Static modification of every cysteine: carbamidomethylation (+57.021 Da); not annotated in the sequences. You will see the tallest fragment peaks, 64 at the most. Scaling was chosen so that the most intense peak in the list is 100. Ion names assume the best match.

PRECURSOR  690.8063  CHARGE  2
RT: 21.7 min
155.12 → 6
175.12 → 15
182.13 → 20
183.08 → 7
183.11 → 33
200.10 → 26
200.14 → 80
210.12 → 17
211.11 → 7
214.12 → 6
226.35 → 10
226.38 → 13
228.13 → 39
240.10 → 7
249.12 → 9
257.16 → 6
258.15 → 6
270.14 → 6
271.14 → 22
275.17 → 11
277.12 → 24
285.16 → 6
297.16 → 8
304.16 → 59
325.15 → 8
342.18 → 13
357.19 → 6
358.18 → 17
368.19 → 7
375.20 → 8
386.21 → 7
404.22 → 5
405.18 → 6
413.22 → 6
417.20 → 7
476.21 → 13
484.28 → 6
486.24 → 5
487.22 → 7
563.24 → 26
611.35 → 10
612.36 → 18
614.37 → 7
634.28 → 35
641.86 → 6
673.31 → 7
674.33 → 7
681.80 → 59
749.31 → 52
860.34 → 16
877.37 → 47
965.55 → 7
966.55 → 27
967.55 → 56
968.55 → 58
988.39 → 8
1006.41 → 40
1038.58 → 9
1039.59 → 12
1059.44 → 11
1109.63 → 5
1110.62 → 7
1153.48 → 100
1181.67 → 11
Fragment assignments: 175.12 is y1 +R, 304.16 is y2 +E, 476.21 is y4 +GD, 563.24 is y5 +S, 634.28 is y6 +A, 749.31 is y7 +D, 877.37 is y8 +Q, 1006.41 is y9 +E, 1153.48 is y10 +F, 228.13 is b2 +QV, 375.20 is b3 +F, 860.34 is y8-NH3, 988.39 is y9-H2O, 210.12 is b2-H2O, 211.11 is b2-NH3, 357.19 is b3-H2O, 358.18 is b3-NH3, 486.24 is b4-H2O, 1059.44 is b10-H2O, 200.14 is a2, 681.80 is precursor-H2O 2+, 249.12 is int FE-CO, 277.12 is int FE, 405.18 is int FEQ
Candidate sequences:
* QVFEQDASGDER (0.99)
PTMs: none
Mass error: +2.0 ppm
Bonds covered: 9 of 11
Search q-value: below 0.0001
From protein: Dedicator of cytokinesis protein 6 (DOCK6, Q96HP0)
Species: Homo sapiens
Precursor neutral mass: 1379.598 Da
Order not fixed by the main ion series: Q1-V2, G9-D10
Apparently also in the isolation window: AQAAAPASVPAQAPK (2+), giving 200.10 is b2, 271.14 is b3, 342.18 is b4, 413.22 is b5, 611.35 is y6, 965.55 is y10

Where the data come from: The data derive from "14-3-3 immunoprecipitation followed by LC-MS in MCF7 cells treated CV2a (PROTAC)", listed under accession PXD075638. The analysed material came from Homo sapiens. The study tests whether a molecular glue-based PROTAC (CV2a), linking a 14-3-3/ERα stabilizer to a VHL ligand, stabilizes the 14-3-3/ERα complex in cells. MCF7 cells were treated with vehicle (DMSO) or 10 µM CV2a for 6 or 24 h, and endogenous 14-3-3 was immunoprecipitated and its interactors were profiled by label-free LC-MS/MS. Protease used: trypsin. Instrument used: Orbitrap Exploris 480. Fragmentation used: HCD.